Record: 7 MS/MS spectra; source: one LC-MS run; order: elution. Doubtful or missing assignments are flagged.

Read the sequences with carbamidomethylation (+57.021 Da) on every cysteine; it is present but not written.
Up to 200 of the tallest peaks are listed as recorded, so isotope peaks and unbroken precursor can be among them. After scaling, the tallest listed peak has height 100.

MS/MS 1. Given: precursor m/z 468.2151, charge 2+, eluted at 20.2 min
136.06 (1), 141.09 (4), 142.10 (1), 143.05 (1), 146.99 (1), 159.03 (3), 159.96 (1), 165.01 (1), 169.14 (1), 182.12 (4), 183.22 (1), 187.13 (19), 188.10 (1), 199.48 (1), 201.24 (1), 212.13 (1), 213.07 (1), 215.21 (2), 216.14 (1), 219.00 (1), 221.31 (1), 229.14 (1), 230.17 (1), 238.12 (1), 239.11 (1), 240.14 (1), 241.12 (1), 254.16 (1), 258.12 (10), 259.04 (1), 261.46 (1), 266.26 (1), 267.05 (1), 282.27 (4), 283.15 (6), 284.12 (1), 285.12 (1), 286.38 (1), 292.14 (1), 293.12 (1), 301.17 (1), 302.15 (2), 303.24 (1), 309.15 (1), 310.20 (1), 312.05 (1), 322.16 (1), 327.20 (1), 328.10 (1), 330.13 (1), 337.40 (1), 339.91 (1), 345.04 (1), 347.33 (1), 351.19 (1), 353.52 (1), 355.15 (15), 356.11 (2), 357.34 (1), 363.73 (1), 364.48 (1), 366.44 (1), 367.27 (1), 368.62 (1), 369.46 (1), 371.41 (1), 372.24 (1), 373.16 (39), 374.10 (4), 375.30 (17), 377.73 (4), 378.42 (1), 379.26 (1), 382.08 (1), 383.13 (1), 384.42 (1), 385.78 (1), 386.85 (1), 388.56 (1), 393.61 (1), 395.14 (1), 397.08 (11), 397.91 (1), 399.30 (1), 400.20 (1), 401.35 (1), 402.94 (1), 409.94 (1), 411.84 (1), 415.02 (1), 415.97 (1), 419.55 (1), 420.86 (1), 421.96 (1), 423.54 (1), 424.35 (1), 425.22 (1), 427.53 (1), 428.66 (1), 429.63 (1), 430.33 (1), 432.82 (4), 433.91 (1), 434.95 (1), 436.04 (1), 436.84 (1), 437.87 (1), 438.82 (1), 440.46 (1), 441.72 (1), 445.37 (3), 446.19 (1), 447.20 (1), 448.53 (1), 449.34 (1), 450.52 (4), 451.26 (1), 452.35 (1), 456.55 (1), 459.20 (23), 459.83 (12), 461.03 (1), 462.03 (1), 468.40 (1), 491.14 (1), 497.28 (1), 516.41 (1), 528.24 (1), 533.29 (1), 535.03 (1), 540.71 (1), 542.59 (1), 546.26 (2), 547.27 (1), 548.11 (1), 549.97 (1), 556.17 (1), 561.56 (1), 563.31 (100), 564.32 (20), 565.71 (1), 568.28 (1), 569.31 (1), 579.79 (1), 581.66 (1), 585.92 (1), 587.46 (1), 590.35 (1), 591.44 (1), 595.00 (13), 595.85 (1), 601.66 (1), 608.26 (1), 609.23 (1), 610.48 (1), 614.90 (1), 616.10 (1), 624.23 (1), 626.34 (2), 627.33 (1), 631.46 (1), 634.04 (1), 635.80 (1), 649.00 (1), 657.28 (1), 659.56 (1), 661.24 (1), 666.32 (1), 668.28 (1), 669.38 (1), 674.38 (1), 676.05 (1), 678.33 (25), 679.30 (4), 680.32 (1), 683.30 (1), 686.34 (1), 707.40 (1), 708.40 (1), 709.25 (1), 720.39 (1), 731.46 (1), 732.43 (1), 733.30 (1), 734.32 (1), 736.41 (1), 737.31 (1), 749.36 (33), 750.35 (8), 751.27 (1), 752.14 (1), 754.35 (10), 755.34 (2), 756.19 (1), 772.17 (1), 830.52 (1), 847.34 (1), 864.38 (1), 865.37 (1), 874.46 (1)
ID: ADADPRQY
P(correct): 99%
Formula: C39H58N12O15 | Mass error: +1.3 ppm | Backbone bonds with an ion: 6 of 7 | Residues the ladder does not order: P5-R6
Fragment ions:
182.12	y1
563.31	y4
282.27	y4(2+)
678.33	y5
749.36	y6
375.30	y6(2+)
432.82	y7(2+)
187.13	b2
258.12	b3
373.16	b4
626.34	b6
754.35	b7
377.73	b7(2+)
355.15	b4-H2O
159.03	a2
459.20	parent-H2O(2+)
356.11	b4-H2O M+1
374.10	b4 M+1
564.32	y4 M+1
627.33	b6 M+1
679.30	y5 M+1
750.35	y6 M+1
755.34	b7 M+1

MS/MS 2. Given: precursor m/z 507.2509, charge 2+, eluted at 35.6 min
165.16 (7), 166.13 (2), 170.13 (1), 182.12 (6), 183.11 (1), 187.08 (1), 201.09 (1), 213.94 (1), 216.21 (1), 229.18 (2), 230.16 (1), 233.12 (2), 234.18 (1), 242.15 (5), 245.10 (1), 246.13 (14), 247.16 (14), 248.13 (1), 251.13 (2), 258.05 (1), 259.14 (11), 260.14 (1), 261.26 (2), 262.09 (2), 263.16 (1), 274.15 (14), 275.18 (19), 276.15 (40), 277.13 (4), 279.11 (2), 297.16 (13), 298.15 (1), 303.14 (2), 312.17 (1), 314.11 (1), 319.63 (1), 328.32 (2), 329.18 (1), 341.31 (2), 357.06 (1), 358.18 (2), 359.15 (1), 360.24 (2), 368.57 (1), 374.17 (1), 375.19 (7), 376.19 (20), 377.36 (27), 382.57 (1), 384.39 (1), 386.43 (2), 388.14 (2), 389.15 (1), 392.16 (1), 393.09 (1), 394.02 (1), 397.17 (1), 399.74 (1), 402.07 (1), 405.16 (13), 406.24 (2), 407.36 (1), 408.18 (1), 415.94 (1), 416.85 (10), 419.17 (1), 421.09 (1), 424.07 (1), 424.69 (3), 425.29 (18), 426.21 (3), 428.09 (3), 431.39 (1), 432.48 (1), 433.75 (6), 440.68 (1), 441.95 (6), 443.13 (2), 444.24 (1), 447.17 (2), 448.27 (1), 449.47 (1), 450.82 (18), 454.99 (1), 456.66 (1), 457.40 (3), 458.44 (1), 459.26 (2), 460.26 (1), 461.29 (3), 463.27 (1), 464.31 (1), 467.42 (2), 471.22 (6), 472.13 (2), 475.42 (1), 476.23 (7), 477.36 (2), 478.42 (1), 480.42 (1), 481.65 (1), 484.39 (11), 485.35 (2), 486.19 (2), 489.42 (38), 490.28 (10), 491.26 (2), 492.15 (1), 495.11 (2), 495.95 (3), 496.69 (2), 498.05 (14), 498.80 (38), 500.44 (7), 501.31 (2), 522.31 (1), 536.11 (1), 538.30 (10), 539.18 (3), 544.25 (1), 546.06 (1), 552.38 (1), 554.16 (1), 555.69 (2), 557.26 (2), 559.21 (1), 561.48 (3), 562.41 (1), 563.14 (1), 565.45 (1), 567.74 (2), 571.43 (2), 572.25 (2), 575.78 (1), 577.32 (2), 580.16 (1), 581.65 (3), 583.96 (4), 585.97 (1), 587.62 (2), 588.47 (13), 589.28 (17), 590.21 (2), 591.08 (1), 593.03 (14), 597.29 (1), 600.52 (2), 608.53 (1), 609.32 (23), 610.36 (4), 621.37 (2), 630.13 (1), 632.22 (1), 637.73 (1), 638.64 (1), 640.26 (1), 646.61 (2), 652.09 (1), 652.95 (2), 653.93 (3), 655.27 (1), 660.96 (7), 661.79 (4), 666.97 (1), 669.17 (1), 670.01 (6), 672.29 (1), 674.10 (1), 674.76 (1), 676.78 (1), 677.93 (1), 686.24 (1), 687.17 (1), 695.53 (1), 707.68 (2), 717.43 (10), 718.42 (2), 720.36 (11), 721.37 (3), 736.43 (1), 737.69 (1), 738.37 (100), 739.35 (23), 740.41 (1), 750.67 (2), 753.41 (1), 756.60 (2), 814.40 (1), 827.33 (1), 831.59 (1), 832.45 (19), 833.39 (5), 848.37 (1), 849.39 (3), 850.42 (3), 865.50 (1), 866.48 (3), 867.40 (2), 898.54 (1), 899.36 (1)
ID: FQEALKDY
P(correct): 99%
Formula: C47H68N10O15 | Mass error: +0.7 ppm | Backbone bonds with an ion: 7 of 7 | Residues the ladder does not order: none
Fragment ions:
182.12	y1
297.16	y2
425.29	y3
538.30	y4
609.32	y5
738.37	y6
866.48	y7
433.75	y7(2+)
276.15	b2
405.16	b3
476.23	b4
589.28	b5
717.43	b6
832.45	b7
416.85	b7(2+)
720.36	y6-H2O
849.39	y7-NH3
259.14	b2-NH3
388.14	b3-NH3
389.15	b3-NH3 M+1
406.24	b3 M+1
426.21	y3 M+1
477.36	b4 M+1
539.18	y4 M+1
590.21	b5 M+1
610.36	y5 M+1
718.42	b6 M+1
739.35	y6 M+1
833.39	b7 M+1
867.40	y7 M+1

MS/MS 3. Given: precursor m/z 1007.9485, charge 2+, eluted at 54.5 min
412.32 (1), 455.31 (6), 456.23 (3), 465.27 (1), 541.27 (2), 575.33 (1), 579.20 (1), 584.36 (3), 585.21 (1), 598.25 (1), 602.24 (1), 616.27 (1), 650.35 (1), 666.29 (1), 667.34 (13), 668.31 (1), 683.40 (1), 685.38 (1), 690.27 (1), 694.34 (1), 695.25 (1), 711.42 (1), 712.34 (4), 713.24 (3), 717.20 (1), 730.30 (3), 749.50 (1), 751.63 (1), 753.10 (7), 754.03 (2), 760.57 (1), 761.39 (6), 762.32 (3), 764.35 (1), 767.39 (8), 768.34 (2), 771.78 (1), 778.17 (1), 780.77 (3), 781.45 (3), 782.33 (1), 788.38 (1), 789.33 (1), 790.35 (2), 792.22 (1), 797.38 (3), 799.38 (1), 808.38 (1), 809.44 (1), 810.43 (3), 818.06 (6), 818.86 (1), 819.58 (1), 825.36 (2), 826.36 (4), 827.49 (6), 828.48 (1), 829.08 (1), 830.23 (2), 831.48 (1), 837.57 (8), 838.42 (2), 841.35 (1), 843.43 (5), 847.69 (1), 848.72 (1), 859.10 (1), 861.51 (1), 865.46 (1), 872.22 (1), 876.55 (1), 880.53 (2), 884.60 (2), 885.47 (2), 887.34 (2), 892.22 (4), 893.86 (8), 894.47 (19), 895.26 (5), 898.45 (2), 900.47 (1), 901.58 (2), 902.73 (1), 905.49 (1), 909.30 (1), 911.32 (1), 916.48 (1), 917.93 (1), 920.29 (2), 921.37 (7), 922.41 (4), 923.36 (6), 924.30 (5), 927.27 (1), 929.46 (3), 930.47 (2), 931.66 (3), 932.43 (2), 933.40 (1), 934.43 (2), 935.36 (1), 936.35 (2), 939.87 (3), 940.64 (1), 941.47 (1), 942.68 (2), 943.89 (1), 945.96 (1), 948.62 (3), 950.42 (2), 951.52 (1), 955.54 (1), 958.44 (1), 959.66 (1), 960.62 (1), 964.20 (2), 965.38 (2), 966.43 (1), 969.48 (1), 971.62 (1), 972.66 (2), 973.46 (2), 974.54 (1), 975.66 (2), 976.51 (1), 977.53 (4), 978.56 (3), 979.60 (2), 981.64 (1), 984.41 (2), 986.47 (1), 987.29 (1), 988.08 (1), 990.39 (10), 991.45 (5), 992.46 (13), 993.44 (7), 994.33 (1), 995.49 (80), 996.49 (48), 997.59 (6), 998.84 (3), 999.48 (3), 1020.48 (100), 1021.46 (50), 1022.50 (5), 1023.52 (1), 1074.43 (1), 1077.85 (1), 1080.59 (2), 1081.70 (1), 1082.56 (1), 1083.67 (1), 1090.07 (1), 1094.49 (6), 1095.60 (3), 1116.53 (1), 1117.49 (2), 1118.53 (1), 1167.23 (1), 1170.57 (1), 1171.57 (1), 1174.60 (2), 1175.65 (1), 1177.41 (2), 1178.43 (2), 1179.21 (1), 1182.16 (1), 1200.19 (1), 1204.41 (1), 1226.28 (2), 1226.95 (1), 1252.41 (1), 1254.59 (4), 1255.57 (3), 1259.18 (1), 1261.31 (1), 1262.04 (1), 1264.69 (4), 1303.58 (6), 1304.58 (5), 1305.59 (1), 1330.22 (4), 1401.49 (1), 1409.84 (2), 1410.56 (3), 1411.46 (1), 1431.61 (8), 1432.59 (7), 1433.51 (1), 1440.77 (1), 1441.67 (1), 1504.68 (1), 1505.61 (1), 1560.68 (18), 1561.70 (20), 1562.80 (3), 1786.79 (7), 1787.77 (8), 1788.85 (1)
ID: TMADRGECVPGEQEPEPI
P(correct): 99%
Formula: C82H131N23O32S2 | Mass error: +2.6 ppm | Backbone bonds with an ion: 8 of 17 | Residues the ladder does not order: T1-E7, G11-E12, P15-E16, P17-I18
Fragment ions:
455.31	y4
584.36	y5
712.34	y6
898.45	y8
995.49	y9
1094.49	y10
1254.59	y11
761.39	b7
921.37	b8
1020.48	b9
1303.58	b12
1431.61	b13
1560.68	b14
1786.79	b16
977.53	y9-H2O
992.46	a9
456.23	y4 M+1
585.21	y5 M+1
762.32	b7 M+1
922.41	b8 M+1
996.49	y9 M+1
1021.46	b9 M+1
1095.60	y10 M+1
1255.57	y11 M+1
1304.58	b12 M+1
1432.59	b13 M+1
1561.70	b14 M+1
1787.77	b16 M+1

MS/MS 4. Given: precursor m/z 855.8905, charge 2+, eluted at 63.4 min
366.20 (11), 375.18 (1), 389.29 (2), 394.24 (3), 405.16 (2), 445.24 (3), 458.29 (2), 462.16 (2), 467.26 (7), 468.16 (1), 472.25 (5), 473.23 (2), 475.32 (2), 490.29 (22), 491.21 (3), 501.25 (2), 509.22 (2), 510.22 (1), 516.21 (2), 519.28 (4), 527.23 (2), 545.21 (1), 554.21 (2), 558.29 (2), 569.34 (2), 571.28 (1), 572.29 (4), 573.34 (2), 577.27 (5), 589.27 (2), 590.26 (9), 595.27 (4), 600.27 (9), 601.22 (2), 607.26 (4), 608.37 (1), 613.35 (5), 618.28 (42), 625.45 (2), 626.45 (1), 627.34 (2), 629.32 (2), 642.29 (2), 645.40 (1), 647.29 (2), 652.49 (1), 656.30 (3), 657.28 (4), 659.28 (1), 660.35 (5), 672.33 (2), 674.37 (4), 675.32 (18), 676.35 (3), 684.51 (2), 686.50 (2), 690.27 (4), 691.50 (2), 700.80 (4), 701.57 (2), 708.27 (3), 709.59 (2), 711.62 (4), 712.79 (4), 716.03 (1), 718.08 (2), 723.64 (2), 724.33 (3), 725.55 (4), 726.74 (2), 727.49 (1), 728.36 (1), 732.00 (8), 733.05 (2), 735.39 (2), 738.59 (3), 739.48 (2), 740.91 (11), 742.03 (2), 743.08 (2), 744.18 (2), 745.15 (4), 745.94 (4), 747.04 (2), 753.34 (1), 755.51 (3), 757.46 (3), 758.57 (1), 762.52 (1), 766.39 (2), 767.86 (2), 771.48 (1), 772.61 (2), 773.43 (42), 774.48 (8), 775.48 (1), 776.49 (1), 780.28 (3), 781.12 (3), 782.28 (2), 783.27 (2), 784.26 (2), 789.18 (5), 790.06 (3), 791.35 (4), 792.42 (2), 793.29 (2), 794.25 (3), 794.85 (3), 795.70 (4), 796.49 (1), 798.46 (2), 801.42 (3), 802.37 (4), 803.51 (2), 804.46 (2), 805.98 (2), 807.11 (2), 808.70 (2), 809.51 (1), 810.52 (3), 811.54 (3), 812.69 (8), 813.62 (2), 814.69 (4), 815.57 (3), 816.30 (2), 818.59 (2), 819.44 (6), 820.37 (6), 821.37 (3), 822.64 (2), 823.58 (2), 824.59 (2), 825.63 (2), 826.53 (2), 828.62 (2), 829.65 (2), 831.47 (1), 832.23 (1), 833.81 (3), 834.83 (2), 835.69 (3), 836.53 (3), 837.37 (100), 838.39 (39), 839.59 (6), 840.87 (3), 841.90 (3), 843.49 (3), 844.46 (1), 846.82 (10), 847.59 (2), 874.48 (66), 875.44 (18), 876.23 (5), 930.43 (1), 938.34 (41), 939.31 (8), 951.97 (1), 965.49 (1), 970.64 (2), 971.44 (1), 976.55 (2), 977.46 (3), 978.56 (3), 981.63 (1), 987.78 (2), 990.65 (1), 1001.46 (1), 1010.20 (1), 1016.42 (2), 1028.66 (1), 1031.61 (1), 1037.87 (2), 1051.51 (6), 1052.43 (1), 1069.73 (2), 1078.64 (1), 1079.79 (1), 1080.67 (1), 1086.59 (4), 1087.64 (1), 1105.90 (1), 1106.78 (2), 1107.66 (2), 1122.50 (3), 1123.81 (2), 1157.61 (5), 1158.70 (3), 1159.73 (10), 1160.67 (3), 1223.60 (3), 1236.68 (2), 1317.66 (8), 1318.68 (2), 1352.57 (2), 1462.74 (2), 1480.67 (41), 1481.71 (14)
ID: KMVETALTPDACYPD
P(correct): 99%
Formula: C73H115N17O26S2 | Mass error: +1.4 ppm | Backbone bonds with an ion: 9 of 14 | Residues the ladder does not order: K1-E4, P9-D10, P14-D15
Fragment ions:
394.24	y3
837.37	y7
938.34	y8
1051.51	y9
1122.50	y10
1223.60	y11
589.27	b5
660.35	b6
773.43	b7
874.48	b8
1086.59	b10
1157.61	b11
1317.66	b12
1480.67	b13
740.91	b13(2+)
607.26	y5-H2O
572.29	b5-NH3
642.29	b6-H2O
755.51	b7-H2O
732.00	b13-H2O(2+)
846.82	parent-H2O(2+)
573.34	b5-NH3 M+1
608.37	y5-H2O M+1
774.48	b7 M+1
838.39	y7 M+1
875.44	b8 M+1
939.31	y8 M+1
1052.43	y9 M+1
1087.64	b10 M+1
1158.70	b11 M+1
1318.68	b12 M+1
1481.71	b13 M+1

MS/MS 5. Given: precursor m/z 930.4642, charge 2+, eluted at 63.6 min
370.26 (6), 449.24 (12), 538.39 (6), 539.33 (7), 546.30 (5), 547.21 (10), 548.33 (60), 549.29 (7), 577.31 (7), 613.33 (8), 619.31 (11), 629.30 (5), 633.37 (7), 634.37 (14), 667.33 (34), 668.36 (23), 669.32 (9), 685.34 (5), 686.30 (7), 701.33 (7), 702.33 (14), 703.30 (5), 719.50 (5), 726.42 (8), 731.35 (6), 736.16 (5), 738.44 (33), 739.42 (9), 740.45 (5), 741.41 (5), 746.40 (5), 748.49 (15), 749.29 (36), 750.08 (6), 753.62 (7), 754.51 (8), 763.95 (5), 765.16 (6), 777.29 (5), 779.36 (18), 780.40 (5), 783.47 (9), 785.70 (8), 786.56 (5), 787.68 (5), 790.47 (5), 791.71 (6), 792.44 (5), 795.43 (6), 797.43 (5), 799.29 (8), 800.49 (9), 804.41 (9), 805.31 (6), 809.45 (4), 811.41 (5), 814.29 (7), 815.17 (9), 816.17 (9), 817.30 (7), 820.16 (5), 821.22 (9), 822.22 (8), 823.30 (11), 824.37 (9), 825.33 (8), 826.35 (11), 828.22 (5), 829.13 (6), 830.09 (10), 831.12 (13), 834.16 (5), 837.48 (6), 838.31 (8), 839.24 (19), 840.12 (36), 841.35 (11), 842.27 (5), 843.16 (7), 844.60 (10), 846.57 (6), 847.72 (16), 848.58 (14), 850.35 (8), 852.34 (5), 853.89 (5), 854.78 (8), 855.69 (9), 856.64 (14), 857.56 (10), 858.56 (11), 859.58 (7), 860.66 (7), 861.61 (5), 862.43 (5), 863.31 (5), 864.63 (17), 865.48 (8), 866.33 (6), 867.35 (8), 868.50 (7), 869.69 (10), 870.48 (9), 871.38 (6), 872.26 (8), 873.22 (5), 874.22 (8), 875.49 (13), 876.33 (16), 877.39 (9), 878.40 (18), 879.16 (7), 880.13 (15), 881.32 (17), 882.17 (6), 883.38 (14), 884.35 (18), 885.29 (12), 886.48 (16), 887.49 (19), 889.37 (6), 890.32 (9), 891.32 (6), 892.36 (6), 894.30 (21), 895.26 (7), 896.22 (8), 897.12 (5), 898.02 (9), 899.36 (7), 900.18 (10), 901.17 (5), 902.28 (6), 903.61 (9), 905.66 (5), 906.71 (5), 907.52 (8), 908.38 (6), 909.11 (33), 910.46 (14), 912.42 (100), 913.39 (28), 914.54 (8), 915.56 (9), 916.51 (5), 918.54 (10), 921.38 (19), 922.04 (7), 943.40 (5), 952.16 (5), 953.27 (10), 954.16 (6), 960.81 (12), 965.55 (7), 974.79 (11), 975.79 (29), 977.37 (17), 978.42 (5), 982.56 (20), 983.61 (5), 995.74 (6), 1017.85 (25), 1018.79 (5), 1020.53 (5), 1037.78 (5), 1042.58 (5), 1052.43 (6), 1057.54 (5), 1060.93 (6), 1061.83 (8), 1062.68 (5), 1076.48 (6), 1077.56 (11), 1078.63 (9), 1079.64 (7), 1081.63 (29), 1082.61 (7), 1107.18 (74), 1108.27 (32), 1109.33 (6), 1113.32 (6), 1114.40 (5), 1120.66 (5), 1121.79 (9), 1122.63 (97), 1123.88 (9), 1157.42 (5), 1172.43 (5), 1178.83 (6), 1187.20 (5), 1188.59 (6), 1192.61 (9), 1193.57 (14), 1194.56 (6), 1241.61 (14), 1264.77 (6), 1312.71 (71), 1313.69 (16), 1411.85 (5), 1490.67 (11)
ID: AAKVPADTEVVCAPPTAY
P(correct): 99%
Formula: C82H130N20O27S | Mass error: +0.2 ppm | Backbone bonds with an ion: 9 of 17 | Residues the ladder does not order: A1-V4, P5-A6, D7-T8, P14-A17
Fragment ions:
548.33	y5
619.31	y6
779.36	y7
878.40	y8
977.37	y9
1490.67	y14
370.26	b4
538.39	b6
754.51	b8
982.56	b10
1081.63	b11
1241.61	b12
1312.71	b13
840.12	b17(2+)
449.24	b5-H2O
965.55	b10-NH3
726.42	a8
549.29	y5 M+1
780.40	y7 M+1
978.42	y9 M+1
983.61	b10 M+1
1082.61	b11 M+1
1313.69	b13 M+1

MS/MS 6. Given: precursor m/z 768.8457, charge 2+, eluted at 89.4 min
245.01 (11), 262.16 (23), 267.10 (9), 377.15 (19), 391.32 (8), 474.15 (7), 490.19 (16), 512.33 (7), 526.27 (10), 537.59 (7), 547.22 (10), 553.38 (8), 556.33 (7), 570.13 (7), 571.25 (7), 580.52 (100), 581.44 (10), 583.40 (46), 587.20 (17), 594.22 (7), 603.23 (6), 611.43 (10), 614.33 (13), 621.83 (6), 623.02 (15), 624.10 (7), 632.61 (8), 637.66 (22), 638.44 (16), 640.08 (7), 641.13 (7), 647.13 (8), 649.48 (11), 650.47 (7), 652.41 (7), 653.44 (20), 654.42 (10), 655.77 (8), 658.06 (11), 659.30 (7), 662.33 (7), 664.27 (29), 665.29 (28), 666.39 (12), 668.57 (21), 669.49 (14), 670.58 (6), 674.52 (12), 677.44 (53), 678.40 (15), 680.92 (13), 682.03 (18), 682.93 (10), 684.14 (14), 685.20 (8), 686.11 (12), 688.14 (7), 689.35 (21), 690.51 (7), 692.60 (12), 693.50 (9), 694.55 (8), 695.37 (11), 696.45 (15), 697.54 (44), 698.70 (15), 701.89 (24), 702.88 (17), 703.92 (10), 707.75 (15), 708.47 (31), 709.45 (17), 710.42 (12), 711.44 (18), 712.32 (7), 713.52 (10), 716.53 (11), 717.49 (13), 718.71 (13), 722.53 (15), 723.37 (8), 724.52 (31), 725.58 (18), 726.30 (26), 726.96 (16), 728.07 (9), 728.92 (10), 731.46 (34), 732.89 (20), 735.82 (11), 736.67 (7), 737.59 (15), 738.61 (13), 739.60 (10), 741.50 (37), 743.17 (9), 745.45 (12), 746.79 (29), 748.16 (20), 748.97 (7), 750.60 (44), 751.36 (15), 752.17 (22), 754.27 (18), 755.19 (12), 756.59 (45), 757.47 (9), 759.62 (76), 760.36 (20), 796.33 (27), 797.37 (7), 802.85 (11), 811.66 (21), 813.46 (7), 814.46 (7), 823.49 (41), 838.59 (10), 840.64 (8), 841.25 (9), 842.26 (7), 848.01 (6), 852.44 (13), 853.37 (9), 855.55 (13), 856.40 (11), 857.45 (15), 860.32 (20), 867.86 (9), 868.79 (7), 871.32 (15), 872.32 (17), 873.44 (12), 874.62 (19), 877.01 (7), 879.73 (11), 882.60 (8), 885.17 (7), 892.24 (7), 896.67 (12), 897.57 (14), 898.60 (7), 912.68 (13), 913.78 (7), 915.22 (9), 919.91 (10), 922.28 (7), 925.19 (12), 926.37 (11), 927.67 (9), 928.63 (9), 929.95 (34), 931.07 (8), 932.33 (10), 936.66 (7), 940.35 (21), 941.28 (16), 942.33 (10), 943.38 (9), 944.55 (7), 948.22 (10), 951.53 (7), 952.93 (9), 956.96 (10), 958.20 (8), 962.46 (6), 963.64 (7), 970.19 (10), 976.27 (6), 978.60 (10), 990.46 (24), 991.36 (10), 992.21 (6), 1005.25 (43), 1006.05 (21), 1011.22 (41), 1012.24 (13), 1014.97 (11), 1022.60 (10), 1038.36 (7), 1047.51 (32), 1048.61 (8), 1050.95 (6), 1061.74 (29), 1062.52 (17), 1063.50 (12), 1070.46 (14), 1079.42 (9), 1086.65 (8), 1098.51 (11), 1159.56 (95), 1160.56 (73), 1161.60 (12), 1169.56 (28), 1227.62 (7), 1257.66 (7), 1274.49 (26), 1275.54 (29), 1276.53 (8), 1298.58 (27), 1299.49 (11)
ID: NFDPPIEEFHQY at M+1
P(correct): 99%
Formula: C72H94N16O22 | Backbone bonds with an ion: 6 of 11 | Residues the ladder does not order: N1-F2, P5-I6, F9-Y12
Fragment ions:
594.22	y4
852.44	y6
1159.56	y9
580.52	y9(2+)
1274.49	y10
262.16	b2
377.15	b3
474.15	b4
813.46	b7
245.01	b2-NH3
759.62	parent-H2O(2+)
853.37	y6 M+1
1160.56	y9 M+1

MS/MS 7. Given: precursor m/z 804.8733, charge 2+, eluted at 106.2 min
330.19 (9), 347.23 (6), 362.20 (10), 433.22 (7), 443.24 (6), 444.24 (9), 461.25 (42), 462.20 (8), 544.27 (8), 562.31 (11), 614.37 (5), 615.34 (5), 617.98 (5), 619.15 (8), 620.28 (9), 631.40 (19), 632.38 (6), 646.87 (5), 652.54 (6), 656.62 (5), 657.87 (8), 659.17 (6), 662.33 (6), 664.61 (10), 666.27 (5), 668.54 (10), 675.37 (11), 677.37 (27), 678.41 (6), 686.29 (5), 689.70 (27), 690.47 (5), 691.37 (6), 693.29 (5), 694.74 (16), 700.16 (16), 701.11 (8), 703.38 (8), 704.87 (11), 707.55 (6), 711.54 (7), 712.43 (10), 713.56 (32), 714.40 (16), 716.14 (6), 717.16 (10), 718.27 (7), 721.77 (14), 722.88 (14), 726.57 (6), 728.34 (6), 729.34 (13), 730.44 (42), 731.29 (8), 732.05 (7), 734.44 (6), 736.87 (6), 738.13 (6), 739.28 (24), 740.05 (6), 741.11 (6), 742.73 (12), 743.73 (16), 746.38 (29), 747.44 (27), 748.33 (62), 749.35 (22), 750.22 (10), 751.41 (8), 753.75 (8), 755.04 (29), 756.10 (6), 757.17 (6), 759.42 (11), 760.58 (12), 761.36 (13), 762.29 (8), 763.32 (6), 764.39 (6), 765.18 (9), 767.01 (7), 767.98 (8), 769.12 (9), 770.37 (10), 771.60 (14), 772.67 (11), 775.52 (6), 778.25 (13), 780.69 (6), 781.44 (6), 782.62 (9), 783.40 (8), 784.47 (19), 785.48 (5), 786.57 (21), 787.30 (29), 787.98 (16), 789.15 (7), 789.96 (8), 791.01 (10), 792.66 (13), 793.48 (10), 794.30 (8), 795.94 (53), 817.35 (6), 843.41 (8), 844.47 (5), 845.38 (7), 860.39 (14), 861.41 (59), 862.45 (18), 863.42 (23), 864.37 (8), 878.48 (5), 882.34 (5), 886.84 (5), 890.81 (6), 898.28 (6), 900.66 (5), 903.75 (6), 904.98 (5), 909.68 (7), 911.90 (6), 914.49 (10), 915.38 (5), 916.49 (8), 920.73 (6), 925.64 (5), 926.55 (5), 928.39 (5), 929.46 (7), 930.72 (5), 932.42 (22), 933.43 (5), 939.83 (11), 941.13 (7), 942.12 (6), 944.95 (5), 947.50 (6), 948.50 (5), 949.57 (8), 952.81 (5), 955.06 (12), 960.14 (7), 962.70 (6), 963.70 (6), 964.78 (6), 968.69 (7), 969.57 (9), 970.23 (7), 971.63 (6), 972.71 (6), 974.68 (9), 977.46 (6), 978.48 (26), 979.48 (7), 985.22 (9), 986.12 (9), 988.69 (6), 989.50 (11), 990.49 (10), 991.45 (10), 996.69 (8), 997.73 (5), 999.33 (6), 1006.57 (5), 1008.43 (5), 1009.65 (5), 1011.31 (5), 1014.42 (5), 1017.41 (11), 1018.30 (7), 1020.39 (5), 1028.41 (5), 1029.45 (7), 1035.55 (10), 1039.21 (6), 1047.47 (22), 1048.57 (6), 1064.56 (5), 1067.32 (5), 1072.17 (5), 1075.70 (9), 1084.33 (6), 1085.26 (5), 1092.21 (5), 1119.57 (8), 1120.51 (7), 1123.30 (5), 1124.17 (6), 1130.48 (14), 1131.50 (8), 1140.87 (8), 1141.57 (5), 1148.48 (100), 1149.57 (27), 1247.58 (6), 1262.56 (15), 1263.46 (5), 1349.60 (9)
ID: VFN[Deamidated]VTDADDGINSQL
P(correct): 50%
Fragment ions:
347.23	y3
631.40	y6
746.38	y7
861.41	y8
932.42	y9
1047.47	y10
1148.48	y11
1247.58	y12
362.20	b3
562.31	b5
677.37	b6
748.33	b7
863.42	b8
978.48	b9
1262.56	b12
1349.60	b13
330.19	y3-NH3
614.37	y6-NH3
728.34	y7-H2O
729.34	y7-NH3
843.41	y8-H2O
1029.45	y10-H2O
544.27	b5-H2O
730.44	b7-H2O
845.38	b8-H2O
1017.41	b10-H2O
433.22	a4
444.24	b4-NH3 or y4-NH3
461.25	y4 or b4
1130.48	b11-H2O or y11-H2O
795.94	parent-H2O(2+)
632.38	y6 M+1
678.41	b6 M+1
749.35	b7 M+1
862.45	y8 M+1
864.37	b8 M+1
933.43	y9 M+1
979.48	b9 M+1
1018.30	b10-H2O M+1
1048.57	y10 M+1
1149.57	y11 M+1
1263.46	b12 M+1

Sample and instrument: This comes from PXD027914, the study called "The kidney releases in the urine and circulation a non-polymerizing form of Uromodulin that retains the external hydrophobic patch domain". The sample was prepared from Homo sapiens. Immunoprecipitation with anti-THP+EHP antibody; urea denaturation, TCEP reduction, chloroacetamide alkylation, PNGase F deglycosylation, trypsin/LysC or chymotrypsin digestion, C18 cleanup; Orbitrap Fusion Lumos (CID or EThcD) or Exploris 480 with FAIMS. Sample conditions: method: Orbitrap Fusion Lumos, chymotrypsin digest, CID. Protein digestion was performed with chymotrypsin. These are CID spectra. Fragment m/z values are accurate only to about 0.5.